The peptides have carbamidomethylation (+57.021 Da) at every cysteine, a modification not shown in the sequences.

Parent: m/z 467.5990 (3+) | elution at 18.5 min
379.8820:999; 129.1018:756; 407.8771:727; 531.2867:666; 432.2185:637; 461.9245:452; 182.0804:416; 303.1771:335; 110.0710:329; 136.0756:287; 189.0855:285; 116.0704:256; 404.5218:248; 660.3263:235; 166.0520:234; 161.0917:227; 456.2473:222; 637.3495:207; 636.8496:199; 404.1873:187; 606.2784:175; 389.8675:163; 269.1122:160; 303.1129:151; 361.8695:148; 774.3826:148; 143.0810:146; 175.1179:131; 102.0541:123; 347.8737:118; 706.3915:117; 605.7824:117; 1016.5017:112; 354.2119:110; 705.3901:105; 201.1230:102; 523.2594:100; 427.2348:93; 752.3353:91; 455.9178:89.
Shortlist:
1. KKKLENEVEQR: 99%
Molecular formula: C59H105N19O20
Monoisotopic mass: 1399.7783 Da
Precursor error: -2.2 ppm
Matched intensity: 39%
Source protein: Nucleoprotein TPR (TPR, P12270)
Taxon: Homo sapiens
Observed mass: 1399.775 Da
Order taken from the database: L4-E5
Peak annotations:
129.10  b2(2+)
531.29  y4
432.22  y3
461.92  prec-NH3(3+)
303.18  y2
660.33  y5
637.35  y10(2+) M+1
636.85  y10(2+)
774.38  y6
175.12  y1
102.05  Imm-E
1016.50  y8
427.23  b7-NH3(2+)

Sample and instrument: The sample originates from Homo sapiens. The data were collected using HCD fragmentation.